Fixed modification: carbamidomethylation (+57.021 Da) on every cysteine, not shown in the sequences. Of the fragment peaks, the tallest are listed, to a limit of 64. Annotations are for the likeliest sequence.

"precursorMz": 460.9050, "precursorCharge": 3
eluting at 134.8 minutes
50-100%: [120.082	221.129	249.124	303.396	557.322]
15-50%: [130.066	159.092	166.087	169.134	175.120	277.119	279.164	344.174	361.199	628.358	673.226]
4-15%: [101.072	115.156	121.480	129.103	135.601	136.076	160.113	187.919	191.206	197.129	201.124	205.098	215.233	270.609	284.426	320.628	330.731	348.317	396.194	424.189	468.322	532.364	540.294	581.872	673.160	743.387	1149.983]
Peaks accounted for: 175.120 [y(1) +R], 361.199 [y(2) +W], 557.322 [y(4) +PV], 279.164 [y(4)²⁺], 628.358 [y(5) +A], 743.387 [y(6) +D], 249.124 [b(2) +TF], 396.194 [b(3) +F], 344.174 [y(2)-NH3], 540.294 [y(4)-NH3], 221.129 [a(2)], 169.134 [internal-PV-CO], 197.129 [internal-PV], 277.119 [internal-FE], 424.189 [internal-FFE], 120.082 [immonium F], 159.092 [immonium W]
Top hit: TFFELDAPVWR
Certainty: near certain, 99%
Modified residues: none
Theoretical neutral mass: 1379.6874 Da
Mass error: +4.2 ppm
Intensity explained: 64%
Cleavages seen: 7 of 10
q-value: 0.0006
Precursor neutral mass: 1379.693 Da
Order not shown by the fragments: T1-F2, E4-L5, P8-V9

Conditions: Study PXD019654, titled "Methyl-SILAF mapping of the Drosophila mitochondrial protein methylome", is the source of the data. The sample was prepared from Drosophila melanogaster. The digestion used trypsin. The technique used to fragment the peptides was HCD.